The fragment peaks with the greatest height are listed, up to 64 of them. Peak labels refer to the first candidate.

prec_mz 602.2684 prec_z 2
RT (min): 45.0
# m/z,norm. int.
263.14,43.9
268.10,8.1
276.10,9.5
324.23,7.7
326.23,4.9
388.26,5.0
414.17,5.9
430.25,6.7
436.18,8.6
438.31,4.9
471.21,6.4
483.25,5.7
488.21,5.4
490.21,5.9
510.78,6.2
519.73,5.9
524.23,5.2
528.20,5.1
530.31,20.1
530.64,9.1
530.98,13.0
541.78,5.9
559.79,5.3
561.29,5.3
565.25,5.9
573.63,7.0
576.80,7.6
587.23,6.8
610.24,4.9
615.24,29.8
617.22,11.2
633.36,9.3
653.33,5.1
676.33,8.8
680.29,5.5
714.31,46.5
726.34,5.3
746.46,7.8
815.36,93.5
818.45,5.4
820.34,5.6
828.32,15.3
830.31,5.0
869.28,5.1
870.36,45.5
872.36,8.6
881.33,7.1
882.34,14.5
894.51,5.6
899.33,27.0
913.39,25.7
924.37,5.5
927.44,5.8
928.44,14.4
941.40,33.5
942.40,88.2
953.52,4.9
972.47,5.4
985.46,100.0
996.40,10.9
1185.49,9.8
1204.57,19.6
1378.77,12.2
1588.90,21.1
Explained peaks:
| m/z | ion |
|---|---|
| 263.14 | y2 +PF |
| 528.20 | y5 +GD[Cation:Na]A |
| 615.24 | y6 +S |
| 714.31 | y7 +V |
| 815.36 | y8 +T |
| 928.44 | y9 +I |
| 985.46 | y10 +G |
| 276.10 | b3 +SMG |
| 676.33 | b7 |
| 870.36 | b9 +GD[Cation:Na] |
| 941.40 | b10 +A |
Rank 1: SMGITVSGDAPF with a sodium ion in place of a proton (+21.982 Da); the site is not settled
Reliability: 90%
Source protein: Large ribosomal subunit protein uL11 (rplK, A5FIK2) | Taxon: Flavobacterium johnsoniae | Measured neutral mass: 1202.522 Da

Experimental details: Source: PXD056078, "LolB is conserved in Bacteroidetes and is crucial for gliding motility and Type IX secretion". Organism: Flavobacterium johnsoniae. Outer membrane fractions of Flavobacterium johnsoniae wild type and lolA1 or lolB1 deletion strains grown in rich CYE medium were compared by label-free proteomics. The aim was to see which outer membrane proteins and lipoproteins, especially gliding and Type IX secretion components, depend on LolA1 and LolB1. The peptides come from proteins digested with trypsin. Instrument = timsTOF Pro.